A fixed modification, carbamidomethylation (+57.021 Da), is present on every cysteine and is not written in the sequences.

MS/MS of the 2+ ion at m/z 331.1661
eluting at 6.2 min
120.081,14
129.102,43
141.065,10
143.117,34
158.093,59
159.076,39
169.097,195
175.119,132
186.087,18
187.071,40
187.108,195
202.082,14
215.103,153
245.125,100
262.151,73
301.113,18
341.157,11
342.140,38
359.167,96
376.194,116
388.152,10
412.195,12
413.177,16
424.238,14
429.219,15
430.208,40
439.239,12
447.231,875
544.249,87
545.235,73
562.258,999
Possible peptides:
1. (+42.01)-ATAGGSR	probable
Mods: acetylation on the N-terminus | Chemical formula: C25H44N10O11 | Precursor mass error: -2.2 ppm | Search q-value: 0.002
Peak identities:
m/z 447.231: y5
m/z 187.108: a2
m/z 215.103: b2
m/z 175.119: y1
m/z 376.194: y4
m/z 245.125: y2-NH3
m/z 359.167: y4-NH3
m/z 262.151: y2
m/z 158.093: y1-NH3
m/z 430.208: y5-NH3
m/z 186.087: int AGG
m/z 429.219: y5-H2O
m/z 202.082: int GGS

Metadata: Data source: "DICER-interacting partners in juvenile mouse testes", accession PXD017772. The sample comes from Mus musculus. Proteolysis was carried out with trypsin. Precursors were fragmented using HCD; instrument: Q Exactive HF-X.